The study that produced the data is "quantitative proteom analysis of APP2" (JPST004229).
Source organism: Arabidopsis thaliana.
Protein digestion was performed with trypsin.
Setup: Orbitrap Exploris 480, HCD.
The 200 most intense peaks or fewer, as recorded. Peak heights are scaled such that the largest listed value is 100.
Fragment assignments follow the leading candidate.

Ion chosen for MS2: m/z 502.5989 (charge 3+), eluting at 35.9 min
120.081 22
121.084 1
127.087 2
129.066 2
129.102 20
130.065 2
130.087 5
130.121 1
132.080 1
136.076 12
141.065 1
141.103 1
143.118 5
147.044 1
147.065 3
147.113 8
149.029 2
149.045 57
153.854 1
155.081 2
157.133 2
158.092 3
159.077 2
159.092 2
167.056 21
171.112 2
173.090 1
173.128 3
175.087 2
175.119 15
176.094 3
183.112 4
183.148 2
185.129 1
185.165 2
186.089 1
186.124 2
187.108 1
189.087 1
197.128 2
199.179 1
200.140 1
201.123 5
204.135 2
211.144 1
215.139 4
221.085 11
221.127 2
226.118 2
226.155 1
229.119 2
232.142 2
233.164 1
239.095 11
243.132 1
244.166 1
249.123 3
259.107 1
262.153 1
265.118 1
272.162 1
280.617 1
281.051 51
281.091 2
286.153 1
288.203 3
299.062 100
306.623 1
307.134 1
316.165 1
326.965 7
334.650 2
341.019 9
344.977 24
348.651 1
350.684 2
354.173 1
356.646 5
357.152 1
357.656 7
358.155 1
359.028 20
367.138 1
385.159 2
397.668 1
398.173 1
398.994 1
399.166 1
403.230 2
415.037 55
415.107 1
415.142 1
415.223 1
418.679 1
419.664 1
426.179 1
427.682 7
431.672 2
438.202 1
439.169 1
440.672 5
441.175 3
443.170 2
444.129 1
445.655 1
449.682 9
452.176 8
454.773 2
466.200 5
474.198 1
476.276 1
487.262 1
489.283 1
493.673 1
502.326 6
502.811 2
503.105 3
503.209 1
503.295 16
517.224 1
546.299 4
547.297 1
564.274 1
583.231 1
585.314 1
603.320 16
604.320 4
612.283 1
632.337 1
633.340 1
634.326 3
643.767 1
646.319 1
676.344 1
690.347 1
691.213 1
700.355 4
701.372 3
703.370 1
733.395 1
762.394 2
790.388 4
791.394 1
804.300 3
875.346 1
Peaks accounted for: 603.320 y7 | 175.119 y1 | 466.200 b5 | 546.299 y6 | 790.388 b9 | 604.320 y7 M+1 | 158.092 y1-NH3 | 232.142 y2 | 762.394 a9 | 367.138 b4 | 791.394 b9 M+1 | 489.283 y5 | 547.297 y6 M+1 | 585.314 y7-H2O | 676.344 b7 | 415.223 y4-NH3
Call: GDHGVPLGGIGGGSIGR
Estimated confidence: 90%
Mods: none; Chemical formula: C63H104N22O21; Monoisotopic mass: 1504.7746 Da; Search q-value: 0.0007; Measured neutral mass: 1504.775 Da; Residues the ladder does not order: G1-G4, P6-L7, G13-I15